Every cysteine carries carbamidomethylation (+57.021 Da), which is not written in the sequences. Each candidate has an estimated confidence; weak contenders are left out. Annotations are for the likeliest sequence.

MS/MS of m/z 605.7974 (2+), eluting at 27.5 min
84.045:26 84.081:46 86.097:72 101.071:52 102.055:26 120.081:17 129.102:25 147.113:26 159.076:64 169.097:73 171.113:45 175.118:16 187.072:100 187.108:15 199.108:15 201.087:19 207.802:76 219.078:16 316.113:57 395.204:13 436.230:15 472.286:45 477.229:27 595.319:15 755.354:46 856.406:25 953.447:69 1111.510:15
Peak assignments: 86.097 (imm L/I), 169.097 (b2-H2O), 175.118 (y1), 187.108 (b2), 395.204 (y3), 477.229 (y8^2), 595.319 (y5), 755.354 (y6), 856.406 (y7), 953.447 (y8), 1111.510 (y10)
Likeliest peptide: VSAPTCSIYGR (firm, 99%)
Modifications: only the fixed ones
Theoretical neutral mass: 1209.5812 Da
Error: -0.8 ppm
Cleavages seen: 8 of 10
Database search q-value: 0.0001
Source protein: Ciliary microtubule associated protein 1B (CIMAP1B, A8MYP8)
Species: Homo sapiens
Precursor neutral mass: 1209.580 Da

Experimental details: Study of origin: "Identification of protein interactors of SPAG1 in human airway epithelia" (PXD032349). Sample: Homo sapiens. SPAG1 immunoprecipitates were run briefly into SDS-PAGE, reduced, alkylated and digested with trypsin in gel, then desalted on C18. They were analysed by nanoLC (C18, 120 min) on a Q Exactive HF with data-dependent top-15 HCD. The peptides come from proteins digested with trypsin. Fragmentation: HCD; instrument: Q Exactive HF.